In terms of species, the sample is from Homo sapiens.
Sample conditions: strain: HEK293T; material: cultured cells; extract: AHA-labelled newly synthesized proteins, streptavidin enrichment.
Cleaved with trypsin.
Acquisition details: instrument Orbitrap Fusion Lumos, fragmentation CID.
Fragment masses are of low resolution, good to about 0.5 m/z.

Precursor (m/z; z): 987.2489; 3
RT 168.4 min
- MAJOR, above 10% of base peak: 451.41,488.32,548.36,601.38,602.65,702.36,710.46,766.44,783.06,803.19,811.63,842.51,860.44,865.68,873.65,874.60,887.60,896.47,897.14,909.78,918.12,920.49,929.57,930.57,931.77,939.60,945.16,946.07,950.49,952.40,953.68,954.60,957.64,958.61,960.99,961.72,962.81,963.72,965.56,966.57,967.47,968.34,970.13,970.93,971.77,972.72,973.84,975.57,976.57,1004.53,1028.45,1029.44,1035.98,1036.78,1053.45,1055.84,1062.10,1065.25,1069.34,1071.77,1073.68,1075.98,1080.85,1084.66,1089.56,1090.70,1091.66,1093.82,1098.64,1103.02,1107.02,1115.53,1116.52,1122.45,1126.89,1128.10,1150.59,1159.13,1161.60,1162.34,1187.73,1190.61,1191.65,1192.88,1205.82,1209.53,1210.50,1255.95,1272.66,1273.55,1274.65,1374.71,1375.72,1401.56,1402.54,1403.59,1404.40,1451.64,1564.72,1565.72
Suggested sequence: [+304.2071]-IVAPELYIAVGISGAIQHLAGMK[+304.2071] (60%)
Observed mass: 2958.725 Da
Explained peaks: y1+ at 451.41, y4+ at 710.46, b18++ at 1069.34, y18++ at 1073.68, b20++ at 1161.60, y9+ at 1272.66